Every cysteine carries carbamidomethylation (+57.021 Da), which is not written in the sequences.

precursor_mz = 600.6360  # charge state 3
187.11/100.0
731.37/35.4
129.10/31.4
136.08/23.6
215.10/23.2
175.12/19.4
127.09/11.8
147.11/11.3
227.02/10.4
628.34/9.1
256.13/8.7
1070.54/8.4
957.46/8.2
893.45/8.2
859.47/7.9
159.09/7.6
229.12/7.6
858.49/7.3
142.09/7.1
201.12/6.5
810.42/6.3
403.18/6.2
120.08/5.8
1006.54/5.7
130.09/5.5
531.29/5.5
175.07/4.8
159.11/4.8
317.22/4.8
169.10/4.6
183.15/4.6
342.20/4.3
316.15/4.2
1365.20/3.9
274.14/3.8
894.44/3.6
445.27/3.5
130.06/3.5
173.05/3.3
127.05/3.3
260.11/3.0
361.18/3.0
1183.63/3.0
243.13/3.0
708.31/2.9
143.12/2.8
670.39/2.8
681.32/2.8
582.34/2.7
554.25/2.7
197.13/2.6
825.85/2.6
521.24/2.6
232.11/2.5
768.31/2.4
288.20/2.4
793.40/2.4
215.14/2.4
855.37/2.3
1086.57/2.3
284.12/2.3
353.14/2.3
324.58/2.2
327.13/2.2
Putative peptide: DVSSVELLM[+15.9949]NNHQGIK
Assignment confidence: confident
Modified residues: oxidation on M9
Calculated mass: 1798.8883 Da
Share of listed intensity explained: 49%
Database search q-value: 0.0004
Protein match: Spectrin beta chain, non-erythrocytic 1 (SPTBN1, Q01082)
Residues: 1942-1957
Taxon: Homo sapiens
Precursor neutral mass: 1798.886 Da
Stretches of unproven order: D1-V2, S3-E6, G14-I15
Fragment annotation:
187.11 → a2
129.10 → y1-H2O
215.10 → b2
147.11 → y1
1070.54 → y9
957.46 → y8
893.45 → y8-CH4SO
810.42 → y7
403.18 → int SSVE
1006.54 → y9-CH4SO
130.09 → y1-NH3
159.11 → y3++
317.22 → y3
342.20 → int VEL
316.15 → int SVE
274.14 → a3
445.27 → y4
1183.63 → y10
582.34 → y5
793.40 → y14++
284.12 → b3-H2O

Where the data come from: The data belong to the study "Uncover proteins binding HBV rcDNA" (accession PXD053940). Sampled organism(s): Homo sapiens. Recorded for this sample: strain: HepG2-NTCP-K7; material: cell extract; time: 5 min; extract: streptavidin bead pull-down, urea elution. The proteins had been digested by trypsin. Instrument used: Orbitrap Exploris 480. Fragmentation used: HCD.